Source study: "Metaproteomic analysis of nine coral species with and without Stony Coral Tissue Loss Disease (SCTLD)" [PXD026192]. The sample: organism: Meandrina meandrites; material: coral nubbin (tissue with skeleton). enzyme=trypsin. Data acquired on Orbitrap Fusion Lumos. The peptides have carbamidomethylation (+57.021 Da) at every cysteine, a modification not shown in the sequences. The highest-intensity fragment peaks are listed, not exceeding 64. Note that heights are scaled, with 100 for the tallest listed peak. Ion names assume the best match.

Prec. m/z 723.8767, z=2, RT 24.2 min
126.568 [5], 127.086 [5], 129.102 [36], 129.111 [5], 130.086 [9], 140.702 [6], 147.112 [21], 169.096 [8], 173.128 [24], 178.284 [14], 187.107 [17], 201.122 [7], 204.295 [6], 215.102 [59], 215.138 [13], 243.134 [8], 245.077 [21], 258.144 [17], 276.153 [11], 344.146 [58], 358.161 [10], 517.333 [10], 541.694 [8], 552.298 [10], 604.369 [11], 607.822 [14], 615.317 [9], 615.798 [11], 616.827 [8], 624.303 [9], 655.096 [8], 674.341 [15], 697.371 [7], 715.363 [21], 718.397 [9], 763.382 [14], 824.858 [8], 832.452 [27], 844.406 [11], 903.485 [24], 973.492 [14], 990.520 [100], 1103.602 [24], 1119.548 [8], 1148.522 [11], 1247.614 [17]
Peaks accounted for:
990.520	y9
215.102	b2
344.146	b3
129.102	y1-H2O
832.452	y7
1103.602	y10
173.128	int(LS-CO)
903.485	y8
147.112	y1
245.077	int(DE)
715.363	prec-NH3^2+
258.144	y2-H2O
187.107	a2
674.341	y12^2+
607.822	y11-H2O^2+
973.492	y9-NH3
215.138	int(EL-CO)
276.153	y2
604.369	y5
552.298	y10^2+
517.333	y4
358.161	int(DEL)
130.086	y1-NH3
718.397	y6
243.134	int(EL)
616.827	y11^2+
201.122	int(LS)
Suggested sequence: VDELSANNSKLEK (0.99)
Molecular formula: C60H103N17O24; Calculated mass: 1445.7362 Da; Bond coverage: 11 of 12; Observed mass: 1445.739 Da; Order not shown by the fragments: K10-L11